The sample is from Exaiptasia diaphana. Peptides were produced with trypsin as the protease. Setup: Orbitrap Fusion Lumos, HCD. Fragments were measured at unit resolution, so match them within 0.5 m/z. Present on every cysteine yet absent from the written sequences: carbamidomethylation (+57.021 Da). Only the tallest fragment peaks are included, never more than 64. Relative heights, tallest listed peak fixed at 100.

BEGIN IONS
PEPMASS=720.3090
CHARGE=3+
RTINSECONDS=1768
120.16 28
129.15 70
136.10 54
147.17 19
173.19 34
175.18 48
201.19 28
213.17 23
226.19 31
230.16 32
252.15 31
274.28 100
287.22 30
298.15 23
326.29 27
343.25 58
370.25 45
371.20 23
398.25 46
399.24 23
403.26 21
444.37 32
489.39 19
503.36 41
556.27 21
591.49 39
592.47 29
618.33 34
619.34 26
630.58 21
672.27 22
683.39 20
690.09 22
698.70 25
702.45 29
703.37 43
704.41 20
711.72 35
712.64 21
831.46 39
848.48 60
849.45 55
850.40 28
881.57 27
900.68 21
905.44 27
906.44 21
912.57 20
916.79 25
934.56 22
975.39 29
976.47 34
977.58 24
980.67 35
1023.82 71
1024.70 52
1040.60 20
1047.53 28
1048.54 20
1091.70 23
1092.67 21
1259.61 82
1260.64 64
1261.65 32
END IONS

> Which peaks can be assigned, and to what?
175.18 is y1 +R, 274.28 is y2 +V, 503.36 is y4 +ND, 252.15 is y4(2+), 618.33 is y5 +D, 831.46 is y7 +NV, 1047.53 is y9 +SE, 1259.61 is y11 +PD, 630.58 is y11(2+), 698.70 is y12(2+) +H, 1023.82 is y17(2+), 201.19 is b2 +IS, 690.09 is y12-H2O(2+), 591.49 is b10-H2O(2+), 934.56 is b16-H2O(2+), 173.19 is a2, 1048.54 is y9+i, 1260.64 is y11+i

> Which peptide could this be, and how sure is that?
ISCELCHPDSENVDNDVR
Match confidence: 0.99

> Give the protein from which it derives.
ShKT domain-containing protein (A0A913YEC2), residues 150 to 167 (shared; other genes: 1).

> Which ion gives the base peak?
m/z 274.28 is labelled y2, which refers to the last 2 residues (VR), charge 1+.

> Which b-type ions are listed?
b2.